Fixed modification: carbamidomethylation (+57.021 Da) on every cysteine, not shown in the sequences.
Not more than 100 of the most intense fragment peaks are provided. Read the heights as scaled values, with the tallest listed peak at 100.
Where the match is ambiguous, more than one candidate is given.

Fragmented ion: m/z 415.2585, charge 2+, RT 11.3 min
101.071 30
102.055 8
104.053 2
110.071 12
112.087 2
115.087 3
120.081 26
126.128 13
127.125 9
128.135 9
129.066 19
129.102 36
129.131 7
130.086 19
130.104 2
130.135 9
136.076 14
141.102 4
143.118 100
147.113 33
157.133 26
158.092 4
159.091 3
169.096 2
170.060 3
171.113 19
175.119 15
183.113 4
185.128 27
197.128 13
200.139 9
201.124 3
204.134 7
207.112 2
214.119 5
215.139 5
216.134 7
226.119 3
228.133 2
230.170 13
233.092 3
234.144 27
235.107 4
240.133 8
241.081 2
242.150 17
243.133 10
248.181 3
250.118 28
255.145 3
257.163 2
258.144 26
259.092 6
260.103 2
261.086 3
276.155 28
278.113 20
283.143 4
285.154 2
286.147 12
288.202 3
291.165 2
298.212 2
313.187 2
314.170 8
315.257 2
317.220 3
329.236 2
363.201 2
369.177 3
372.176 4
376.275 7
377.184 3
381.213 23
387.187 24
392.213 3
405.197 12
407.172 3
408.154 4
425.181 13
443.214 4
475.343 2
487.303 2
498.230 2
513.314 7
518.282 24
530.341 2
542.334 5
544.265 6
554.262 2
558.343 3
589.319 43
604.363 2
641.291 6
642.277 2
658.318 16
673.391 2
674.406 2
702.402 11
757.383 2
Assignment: KPLVTGSK
Confidence: 0.80
Peak identities: y1-H2O = 129.102 | y1-NH3 = 130.086 | y1-H2O isotope = 130.104 | y1 = 147.113 | y2-H2O = 216.134 | y2 = 234.144 | y3 = 291.165 | y4 = 392.213 | y6 = 604.363

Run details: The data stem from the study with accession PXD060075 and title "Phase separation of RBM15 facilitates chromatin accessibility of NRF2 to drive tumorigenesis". This sample is of Homo sapiens origin. Sample conditions: extract: immunoprecipitate, in-gel digest. Digestion was done with trypsin. The instrument was Q Exactive, and the fragmentation method was HCD.